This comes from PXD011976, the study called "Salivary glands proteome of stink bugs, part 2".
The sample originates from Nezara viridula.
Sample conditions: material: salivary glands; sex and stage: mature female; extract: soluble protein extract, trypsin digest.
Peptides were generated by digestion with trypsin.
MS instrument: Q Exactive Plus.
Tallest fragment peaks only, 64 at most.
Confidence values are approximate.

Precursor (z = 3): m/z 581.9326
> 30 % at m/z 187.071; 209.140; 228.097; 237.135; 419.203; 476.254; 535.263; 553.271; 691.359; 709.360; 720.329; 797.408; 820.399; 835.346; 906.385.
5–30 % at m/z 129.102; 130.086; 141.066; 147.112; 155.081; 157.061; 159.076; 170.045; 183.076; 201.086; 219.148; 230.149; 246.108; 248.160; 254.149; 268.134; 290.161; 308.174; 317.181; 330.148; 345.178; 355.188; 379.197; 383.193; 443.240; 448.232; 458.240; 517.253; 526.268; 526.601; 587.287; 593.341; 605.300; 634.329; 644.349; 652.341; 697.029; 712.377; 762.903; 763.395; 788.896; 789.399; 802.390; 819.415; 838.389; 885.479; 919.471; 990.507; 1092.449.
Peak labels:
| m/z | ion |
|---|---|
| 476.254 | y4 |
| 187.071 | int(GE) |
| 535.263 | b6-H2O |
| 553.271 | b6 |
| 835.346 | y7 |
| 237.135 | b2 |
| 209.140 | a2 |
| 906.385 | y8 |
| 228.097 | int(SAS-H2O) |
| 691.359 | b8-H2O |
| 820.399 | b9-H2O |
| 720.329 | y6 |
| 709.360 | b8 |
| 1092.449 | y10 |
| 605.300 | y5 |
| 246.108 | int(SAS) |
| 159.076 | int(AS) |
| 248.160 | y2 |
| 634.329 | b7-H2O |
| 838.389 | b9 |
| 201.086 | int(EA) |
| 129.102 | y1-H2O |
| 652.341 | b7 |
| 448.232 | b5-H2O |
| 183.076 | int(EA-H2O) |
| 345.178 | int(SASV) |
| 355.188 | b8++ |
| 130.086 | y1-NH3 |
| 141.066 | int(AS-H2O) |
| 587.287 | y5-H2O |
| 230.149 | y2-H2O |
| 147.112 | y1 |
| 379.197 | y3 |
| 458.240 | y4-H2O |
| 290.161 | b3-H2O |
| 268.134 | b6-H2O++ |
| 330.148 | int(PMT) |
| 308.174 | b3 |
Peptide call: HVASASVGEADDEPMTK - 99%
Modifications: none
Elemental formula: C71H114N20O29S
Calculated mass: 1742.7781 Da
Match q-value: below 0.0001
Protein: Splicing factor 3A subunit 1 (NEZAVI_LOCUS14549, A0A9P0MWV8)
Residues: 680-696
Protein's organism: Nezara viridula
Precursor neutral mass: 1742.776 Da
Stretches of unproven order: H1-V2, S4-S6